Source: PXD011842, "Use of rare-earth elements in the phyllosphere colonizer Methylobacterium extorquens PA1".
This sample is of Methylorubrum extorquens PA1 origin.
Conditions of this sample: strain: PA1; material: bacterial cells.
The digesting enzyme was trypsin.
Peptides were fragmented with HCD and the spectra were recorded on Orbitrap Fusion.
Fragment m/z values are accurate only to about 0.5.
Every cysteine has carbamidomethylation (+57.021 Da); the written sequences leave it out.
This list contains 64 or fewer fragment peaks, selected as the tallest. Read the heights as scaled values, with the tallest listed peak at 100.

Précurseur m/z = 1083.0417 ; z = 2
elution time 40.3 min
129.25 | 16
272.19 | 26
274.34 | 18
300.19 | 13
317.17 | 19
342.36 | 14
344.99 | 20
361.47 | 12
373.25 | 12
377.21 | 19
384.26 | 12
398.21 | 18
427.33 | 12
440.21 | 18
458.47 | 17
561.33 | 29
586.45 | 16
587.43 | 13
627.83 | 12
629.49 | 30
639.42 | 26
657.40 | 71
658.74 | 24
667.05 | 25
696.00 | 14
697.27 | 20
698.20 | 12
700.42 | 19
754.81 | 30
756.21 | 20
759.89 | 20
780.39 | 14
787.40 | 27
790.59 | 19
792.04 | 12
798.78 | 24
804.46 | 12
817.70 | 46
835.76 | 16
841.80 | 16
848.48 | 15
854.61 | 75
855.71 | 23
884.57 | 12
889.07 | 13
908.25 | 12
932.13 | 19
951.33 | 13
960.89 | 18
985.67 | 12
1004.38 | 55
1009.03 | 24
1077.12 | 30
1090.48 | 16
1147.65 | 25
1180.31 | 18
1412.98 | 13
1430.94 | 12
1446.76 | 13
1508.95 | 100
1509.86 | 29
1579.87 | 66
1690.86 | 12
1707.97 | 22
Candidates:
1) SADALKAPTYVEDKDSGELR - 0.99
PTMs: none
Theoretical neutral mass: 2164.0648 Da
Mass error: +1.9 ppm
Intensity explained: 50%
Bond coverage: 9 of 19
Taxon: Methylorubrum extorquens
Explained peaks:
* 274.34 = b3
* 317.17 = a4
* 344.99 = b4
* 440.21 = b5-H2O
* 458.47 = b5
* 561.33 = y5
* 586.45 = b6
* 629.49 = a7
* 639.42 = b7-H2O
* 657.40 = b7
* 754.81 = y13++ or b8
* 787.40 = y7-NH3
* 790.59 = y14++
* 804.46 = y7
* 854.61 = y15++
* 1004.38 = y18++
* 1147.65 = y10
* 1508.95 = y13
* 1509.86 = y13 isotope
* 1579.87 = y14
* 1690.86 = y15-NH3
* 1707.97 = y15